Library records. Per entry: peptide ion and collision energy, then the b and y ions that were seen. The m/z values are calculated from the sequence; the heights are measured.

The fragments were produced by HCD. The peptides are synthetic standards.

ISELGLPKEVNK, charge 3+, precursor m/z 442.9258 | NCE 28
147.113 4 y1
201.123 6 b2
261.156 4 y2
309.184 1 y5++
330.166 4 b3
357.711 7 y6++
360.224 3 y3
414.253 2 y7++
442.764 8 y8++
489.267 2 y4
499.306 23 y9++
500.271 4 b5
563.827 18 y10++
607.343 100 y11++
617.362 2 y5
714.414 39 y6
827.499 2 y7
884.520 14 y8
997.604 5 y9

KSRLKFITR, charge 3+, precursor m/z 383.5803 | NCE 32
175.119 24 y1
216.134 1 b2
243.163 1 b4++
268.663 1 y4++
276.167 14 y2
307.211 1 b5++
332.711 1 y5++
372.235 8 b3
380.745 1 b6++
389.251 23 y3
389.253 23 y6++
467.303 5 y7++
485.319 20 b4
487.811 1 b8++
510.819 100 y8++
536.319 24 y4
613.414 2 b5
664.414 4 y5
760.483 1 b6
777.498 4 y6

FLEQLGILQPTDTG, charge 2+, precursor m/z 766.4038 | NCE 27
177.087 10 y2
261.160 8 b2
292.114 4 y3
390.202 6 b3
393.162 2 y4
490.214 100 y5
518.261 9 b4
618.273 12 y6
631.345 11 b5
688.366 10 b6
731.357 5 y7
801.451 21 b7
901.463 3 y9
914.535 13 b8
1014.547 2 y10
1042.593 15 b9

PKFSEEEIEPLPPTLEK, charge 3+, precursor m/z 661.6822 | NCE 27
147.113 6 y1
226.155 6 b2
342.700 26 y6++
424.195 7 b7++
447.768 25 y8++
480.737 10 b8++
545.259 18 b9++
587.340 9 y5
589.298 3 b5
593.785 18 b10++
650.327 6 b11++
684.393 100 y6
718.341 7 b6
797.477 8 y7
847.383 25 b7
894.529 65 y8
960.467 23 b8
1023.572 7 y9
1089.510 30 b9
1299.647 5 b11

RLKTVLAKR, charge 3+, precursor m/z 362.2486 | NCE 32
175.119 82 y1
244.171 8 y4++
250.171 11 b4++
270.192 10 b2
293.705 9 y5++
303.214 17 y2
374.251 66 y3
398.287 36 b3
487.335 100 y4
499.335 10 b4
586.404 17 y5
598.404 8 b5

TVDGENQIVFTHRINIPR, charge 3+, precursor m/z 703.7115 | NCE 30
175.119 15 y1
201.123 17 b2
272.172 6 y2
316.150 4 b3
385.256 1 y3
503.799 5 y8++
577.333 11 y9++
626.867 19 y10++
683.409 15 y11++
747.439 11 y12++
804.460 25 y13++
868.981 5 y14++
897.492 35 y15++
955.006 100 y16++
1004.540 3 y17++

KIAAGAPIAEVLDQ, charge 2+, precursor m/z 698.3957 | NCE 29
147.076 71 y1
242.186 2 b2
262.103 100 y2
305.190 2 b7++
313.223 5 b3
361.732 1 b8++
375.187 25 y3
384.261 4 b4
397.250 6 b9++
441.282 3 b5
461.771 19 b10++
474.256 7 y4
511.306 13 b11++
512.319 30 b6
567.848 1 b12++
603.298 2 y5
609.372 2 b7
674.336 2 y6
722.456 13 b8
787.420 1 y7
793.493 11 b9
884.472 7 y8
922.536 35 b10
955.509 1 y9
1012.531 1 y10
1021.604 31 b11
1083.568 1 y11
1134.688 21 b12
1154.605 1 y12
1249.715 16 b13

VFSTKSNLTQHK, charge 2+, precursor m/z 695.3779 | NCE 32
147.113 18 y1
247.144 63 b2
284.172 54 y2
334.176 18 b3
412.230 10 y3
435.224 3 b4
478.270 17 y8++
513.278 27 y4
528.793 19 y9++
572.309 81 y10++
622.325 12 b11++
626.362 12 y5
645.844 68 y11++
650.351 7 b6
740.405 22 y6
764.394 6 b7
827.437 100 y7
877.478 9 b8
955.532 36 y8
978.525 8 b9
1056.580 24 y9
1106.584 18 b10
1143.612 76 y10
1243.643 5 b11
1290.680 5 y11

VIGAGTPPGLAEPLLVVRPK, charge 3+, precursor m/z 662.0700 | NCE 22
147.113 1 y1
213.160 40 b2
244.166 1 y2
270.181 11 b3
341.218 10 b4
398.240 4 b5
461.316 5 y8++
499.287 10 b6
598.404 1 y5
694.935 2 y13++
743.461 71 y14++
793.985 8 y15++
822.496 32 y16++
858.014 6 y17++
886.525 100 y18++
921.624 2 y8

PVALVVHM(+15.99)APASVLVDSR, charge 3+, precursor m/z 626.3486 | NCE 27
175.119 5 y1
197.128 47 b2
262.151 38 y2
268.166 23 b3
295.169 8 y5++
358.726 8 b7++
377.178 8 y3
381.250 13 b4
432.244 31 b8++
467.763 41 b9++
472.264 25 y9++
476.246 23 y4
480.318 7 b5
507.783 2 y10++
516.289 4 b10++
551.807 12 b11++
579.386 6 b6
589.330 39 y5
595.324 13 b12++
644.858 5 b13++
649.830 21 y12++
688.399 12 y6
699.364 13 y13++
701.400 5 b14++
748.898 15 y14++
775.431 21 y7
805.440 19 y15++
840.959 100 y16++
846.468 10 y8
863.481 2 b8
890.493 26 y17++
934.518 17 b9
943.521 35 y9
1014.558 14 y10
1161.593 5 y11
1298.652 3 y12

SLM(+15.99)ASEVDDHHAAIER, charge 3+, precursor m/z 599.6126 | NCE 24
175.119 3 y1
201.123 22 b2
304.162 1 y2
348.159 22 b3
348.693 3 y6++
417.222 9 y7++
417.246 1 y3
419.196 9 b4
474.736 6 y8++
488.283 3 y4
506.228 3 b5
532.249 8 y9++
559.320 6 y5
581.784 14 y10++
619.759 2 b11++
635.271 2 b6
646.305 16 y11++
655.278 1 b12++
689.821 63 y12++
696.379 4 y6
725.339 100 y13++
734.339 1 b7
798.857 95 y14++
811.859 1 b15++
833.438 2 y7
1063.492 2 y9
1101.452 1 b10

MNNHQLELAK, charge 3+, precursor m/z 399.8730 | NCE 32
147.113 100 y1
218.150 72 y2
246.091 8 b2
249.100 5 b4++
287.184 1 y5++
313.129 3 b5++
331.234 39 y3
419.743 35 y7++
434.193 1 b7++
460.277 24 y4
476.764 11 y8++
497.193 7 b4
533.786 18 y9++
573.361 29 y5
625.251 7 b5
701.419 27 y6
738.335 5 b6
838.478 15 y7
867.378 6 b7